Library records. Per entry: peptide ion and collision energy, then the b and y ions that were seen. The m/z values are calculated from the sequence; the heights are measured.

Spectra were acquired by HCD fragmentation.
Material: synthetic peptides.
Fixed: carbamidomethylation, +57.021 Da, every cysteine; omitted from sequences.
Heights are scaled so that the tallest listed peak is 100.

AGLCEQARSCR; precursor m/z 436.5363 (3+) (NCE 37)
(129.066,9) b2
(175.119,16) y1
(242.150,1) b3
(289.645,2) y4^2
(325.164,5) y5^2
(335.150,4) y2
(389.193,19) y6^2
(422.182,16) y3
(453.714,25) y7^2
(531.223,1) b5
(533.729,100) y8^2
(578.283,1) y4
(590.271,18) y9^2
(618.782,35) y10^2
(649.320,1) y5
(777.378,1) y6
(906.421,1) y7
(1066.452,1) y8

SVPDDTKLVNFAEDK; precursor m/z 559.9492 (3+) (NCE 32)
(147.113,12) y1
(187.108,24) b2
(262.140,26) y2
(391.182,6) y3
(462.219,15) y4
(532.293,6) y9^2
(582.817,16) y10^2
(609.288,15) y5
(640.330,21) y11^2
(697.844,45) y12^2
(723.331,36) y6
(746.370,100) y13^2
(822.399,26) y7
(935.483,30) y8
(1063.578,8) y9
(1164.626,7) y10

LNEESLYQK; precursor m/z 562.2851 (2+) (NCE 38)
(147.113,100) y1
(228.134,59) b2
(275.171,39) y2
(357.177,13) b3
(438.235,63) y3
(551.319,18) y4
(638.351,49) y5
(767.393,31) y6
(896.436,25) y7
(1010.479,17) y8

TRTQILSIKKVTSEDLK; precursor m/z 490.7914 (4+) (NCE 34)
(147.113,44) y1
(244.135,22) b4^2
(260.197,56) y2
(300.677,5) b5^2
(357.219,11) b6^2
(375.224,4) y3
(400.735,1) b7^2
(416.578,1) y11^3
(454.273,9) y12^3
(460.258,6) y8^2
(487.262,100) b4
(504.266,10) y4
(524.306,18) y9^2
(567.656,16) b15^3
(580.848,9) y10^2
(591.298,8) y5
(600.346,64) b5
(605.351,2) b16^3
(624.364,40) y11^2
(634.906,3) b11^2
(680.906,18) y12^2
(685.430,2) b12^2
(692.346,12) y6
(713.430,5) b6
(791.415,13) y7
(800.462,5) b7
(850.981,2) b15^2
(919.509,12) y8
(1047.604,6) y9

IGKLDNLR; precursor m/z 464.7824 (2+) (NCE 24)
(171.113,4) b2
(175.119,4) y1
(288.203,1) y2
(299.208,9) b3
(379.730,54) y6^2
(402.246,12) y3
(408.240,100) y7^2
(412.292,11) b4
(517.273,35) y4
(527.319,5) b5
(630.357,70) y5
(641.362,1) b6
(754.446,2) b7
(758.452,10) y6
(815.473,32) y7

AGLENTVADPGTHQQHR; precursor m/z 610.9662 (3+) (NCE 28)
(129.066,1) b2
(175.119,3) y1
(242.150,8) b3
(312.178,1) y2
(353.181,3) y5^2
(371.193,4) b4
(403.704,1) y6^2
(432.215,2) y7^2
(480.742,100) y8^2
(485.235,2) b5
(538.255,6) y9^2
(568.295,4) y4
(573.774,23) y10^2
(586.283,2) b6
(623.308,21) y11^2
(673.832,15) y12^2
(685.352,1) b7
(705.354,2) y5
(730.853,26) y13^2
(795.374,16) y14^2
(851.916,1) y15^2
(863.423,1) y7
(871.416,2) b9
(880.427,1) y16^2
(960.476,15) y8
(1075.503,2) y9
(1146.540,3) y10

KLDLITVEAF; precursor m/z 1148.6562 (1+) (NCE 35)
(166.086,8) y1
(237.123,5) y2
(242.186,16) b2
(357.213,64) b3
(366.166,2) y3
(470.297,90) b4
(583.381,100) b5
(684.429,48) b6
(783.497,55) b7
(912.540,38) b8
(983.577,25) b9